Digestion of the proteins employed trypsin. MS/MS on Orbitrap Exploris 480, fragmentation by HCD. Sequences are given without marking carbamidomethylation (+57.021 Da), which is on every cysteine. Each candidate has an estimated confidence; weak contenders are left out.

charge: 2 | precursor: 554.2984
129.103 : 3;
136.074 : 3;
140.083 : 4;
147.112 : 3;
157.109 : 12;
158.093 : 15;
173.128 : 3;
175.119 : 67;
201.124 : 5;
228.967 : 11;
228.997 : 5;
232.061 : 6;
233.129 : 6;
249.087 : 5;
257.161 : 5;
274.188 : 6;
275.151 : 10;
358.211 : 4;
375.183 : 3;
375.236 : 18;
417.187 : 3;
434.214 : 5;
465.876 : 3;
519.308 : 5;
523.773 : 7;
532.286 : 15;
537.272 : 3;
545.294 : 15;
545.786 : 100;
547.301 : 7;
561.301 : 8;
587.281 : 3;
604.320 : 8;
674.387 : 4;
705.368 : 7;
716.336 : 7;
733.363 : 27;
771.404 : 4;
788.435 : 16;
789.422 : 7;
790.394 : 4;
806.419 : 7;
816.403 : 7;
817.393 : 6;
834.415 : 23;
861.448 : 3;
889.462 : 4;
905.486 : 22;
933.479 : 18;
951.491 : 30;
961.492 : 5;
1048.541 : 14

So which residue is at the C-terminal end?
Arginine, R.

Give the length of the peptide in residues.
Residue count: 9.

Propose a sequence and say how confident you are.
RYNIGETVR
Estimated confidence: near certain, 99%
Not ruled out: none found

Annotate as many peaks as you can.
136.07 immonium Y
157.11 y1-H2O
158.09 y1-NH3
173.13 internal TV-CO
175.12 y1
201.12 internal TV
257.16 y2-NH3
274.19 y2
358.21 y3-NH3
375.24 y3
417.19 b3-NH3
434.21 b3
519.31 a4
545.29 precursor-H2O++
545.79 precursor-NH3++
547.30 b4
561.30 y5
604.32 b5
674.39 y6
705.37 a6
716.34 b6-NH3
733.36 b6
771.40 y7-NH3
788.44 y7
806.42 a7
816.40 b7-H2O
817.39 b7-NH3
834.42 b7
905.49 a8
933.48 b8
951.49 y8